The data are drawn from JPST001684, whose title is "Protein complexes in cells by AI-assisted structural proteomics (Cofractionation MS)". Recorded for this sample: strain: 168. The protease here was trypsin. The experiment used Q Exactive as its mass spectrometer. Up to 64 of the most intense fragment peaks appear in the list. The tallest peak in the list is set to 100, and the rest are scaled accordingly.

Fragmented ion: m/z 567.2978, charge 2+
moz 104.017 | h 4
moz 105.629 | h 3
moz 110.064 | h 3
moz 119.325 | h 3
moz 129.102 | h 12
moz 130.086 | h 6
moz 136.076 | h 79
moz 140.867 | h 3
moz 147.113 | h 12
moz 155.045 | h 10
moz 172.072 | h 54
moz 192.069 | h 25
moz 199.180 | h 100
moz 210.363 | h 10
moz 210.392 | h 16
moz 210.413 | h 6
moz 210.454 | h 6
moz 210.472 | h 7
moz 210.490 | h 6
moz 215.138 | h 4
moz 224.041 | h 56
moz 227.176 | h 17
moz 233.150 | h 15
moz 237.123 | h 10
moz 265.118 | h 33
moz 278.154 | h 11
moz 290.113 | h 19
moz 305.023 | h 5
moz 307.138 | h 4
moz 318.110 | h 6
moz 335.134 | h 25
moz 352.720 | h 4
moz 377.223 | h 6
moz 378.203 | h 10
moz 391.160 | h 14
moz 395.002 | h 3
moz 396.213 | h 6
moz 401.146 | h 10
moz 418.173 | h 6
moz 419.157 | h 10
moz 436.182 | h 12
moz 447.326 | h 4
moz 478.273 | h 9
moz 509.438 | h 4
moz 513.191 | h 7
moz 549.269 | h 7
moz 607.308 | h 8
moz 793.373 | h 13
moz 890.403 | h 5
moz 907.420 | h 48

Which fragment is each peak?
- y1, 147.113
- y2, 278.154
- y3, 377.223
- y4, 478.273
- y5, 607.308
- y7, 793.373
- y8, 907.420
- b2, 227.176
- y1-18, 129.102
- y1-17, 130.086
- a2, 199.180

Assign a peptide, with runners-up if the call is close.
LLNGEETVMK
Reliability: almost certain

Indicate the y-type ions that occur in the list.
y1, y2, y3, y4, y5, y7 and y8.

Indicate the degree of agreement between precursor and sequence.
Calculated m/z 567.2972 implies an error of +1.1 ppm.